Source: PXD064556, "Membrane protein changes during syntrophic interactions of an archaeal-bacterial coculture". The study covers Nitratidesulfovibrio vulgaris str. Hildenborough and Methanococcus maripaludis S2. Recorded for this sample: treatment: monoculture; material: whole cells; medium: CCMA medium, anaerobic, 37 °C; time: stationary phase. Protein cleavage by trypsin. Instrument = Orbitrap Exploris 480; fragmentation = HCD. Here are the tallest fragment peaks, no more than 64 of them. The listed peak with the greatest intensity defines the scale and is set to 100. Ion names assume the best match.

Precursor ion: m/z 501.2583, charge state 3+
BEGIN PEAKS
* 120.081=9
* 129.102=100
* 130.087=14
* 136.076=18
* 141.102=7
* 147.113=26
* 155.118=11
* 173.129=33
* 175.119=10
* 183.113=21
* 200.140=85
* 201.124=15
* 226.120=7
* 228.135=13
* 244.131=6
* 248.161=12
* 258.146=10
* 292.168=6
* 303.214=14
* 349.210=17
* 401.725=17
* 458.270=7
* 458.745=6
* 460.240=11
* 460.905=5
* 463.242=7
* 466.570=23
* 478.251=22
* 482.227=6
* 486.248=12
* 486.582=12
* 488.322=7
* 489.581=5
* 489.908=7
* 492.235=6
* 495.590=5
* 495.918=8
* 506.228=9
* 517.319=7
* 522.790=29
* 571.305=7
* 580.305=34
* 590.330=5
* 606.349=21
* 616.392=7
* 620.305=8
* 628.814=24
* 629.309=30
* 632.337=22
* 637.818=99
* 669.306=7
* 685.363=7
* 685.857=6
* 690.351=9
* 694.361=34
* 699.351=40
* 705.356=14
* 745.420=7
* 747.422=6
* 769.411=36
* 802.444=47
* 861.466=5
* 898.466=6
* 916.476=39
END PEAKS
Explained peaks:
120.081	immonium F
129.102	y1-H2O+
130.087	y1-NH3+
136.076	immonium Y
147.113	y1+
200.140	a2+
228.135	b2+
244.131	int. DK
248.161	y2+
292.168	int. YK
349.210	y3+
458.745	y7++
460.240	y4-H2O+
463.242	y11+++
478.251	y4+
506.228	int. DDKF
522.790	y8++
571.305	y9-H2O++
580.305	y9++
606.349	y5+
628.814	y10-H2O++
629.309	y10-NH3++
637.818	y10++
685.363	y11-H2O++
694.361	y11++
769.411	y6+
898.466	y7-H2O+
916.476	y7+
Leading candidate: NLDDKFYKETTK
Estimated confidence: 0.99
Also possible: nothing close
Modifications: none; Chemical formula: C67H104N16O23; Calculated monoisotopic mass: 1500.7460 Da; Share of listed intensity explained: 62%; Backbone bonds with an ion: 11 of 11; Source protein: Glutamate-1-semialdehyde 2,1-aminomutase (hemL, Q6M0P5); Position in protein: 317-328; Measured neutral mass: 1500.753 Da; Order not fixed by the main ion series: none
Probable co-eluting peptide: SLGIDVDKR [z=2] - y1+ 175.119, b2+ 201.124, b3+ 258.146, y2+ 303.214, y5+ 632.337, y6+ 745.420, y7+ 802.444